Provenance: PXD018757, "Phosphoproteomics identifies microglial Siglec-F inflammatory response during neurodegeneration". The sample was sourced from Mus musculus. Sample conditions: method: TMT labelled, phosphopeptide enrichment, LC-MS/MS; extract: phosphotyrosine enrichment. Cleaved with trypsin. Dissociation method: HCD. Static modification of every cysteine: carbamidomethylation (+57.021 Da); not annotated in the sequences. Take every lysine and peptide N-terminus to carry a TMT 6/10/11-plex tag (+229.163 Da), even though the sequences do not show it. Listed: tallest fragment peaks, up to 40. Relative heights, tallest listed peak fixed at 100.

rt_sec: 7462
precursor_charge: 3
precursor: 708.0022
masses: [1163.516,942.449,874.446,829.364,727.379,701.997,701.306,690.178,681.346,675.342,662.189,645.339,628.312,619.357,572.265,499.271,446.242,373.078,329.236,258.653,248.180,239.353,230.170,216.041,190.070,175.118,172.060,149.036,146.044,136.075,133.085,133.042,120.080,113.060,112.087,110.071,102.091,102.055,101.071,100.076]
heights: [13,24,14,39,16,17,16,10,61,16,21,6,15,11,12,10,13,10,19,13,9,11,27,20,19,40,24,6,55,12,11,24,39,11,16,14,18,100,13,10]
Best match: VY[Phospho]EQLCEFVEANRR
How sure: confident
Elemental formula: C86[13C]4H142N24[15N]O30PS; Calculated monoisotopic mass: 2120.9917 Da; Precursor mass error: -3.3 ppm; Intensity explained: 65%; Backbone bonds with an ion: 9 of 13; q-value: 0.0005; Protein match: Apical junction component 1 homolog (Ajm1, A2AJA9); Location: 918-931; Precursor neutral mass: 2120.985 Da; Order not shown by the fragments: C6-E7, F8-V9, A11-R13
Fragment annotation:
imm. Q	101.071
imm. E	102.055
imm. R-NH3	112.087
imm. F	120.080
imm. C(cam)	133.042
imm. Y	136.075
y1	175.118
imm. Y(ph)	216.041
intact tag	230.170
y4^2	258.653
b1	329.236
internal Y[Phospho]E	373.078
y7^2	446.242
y4-NH3	499.271
b2	572.265
y5-NH3	628.312
y5	645.339
prec-H3PO4^3	675.342
b3	701.306
prec-H2O^3	701.997
y6-NH3	727.379
b4	829.364
y7-NH3	874.446
b5	942.449
y9-NH3	1163.516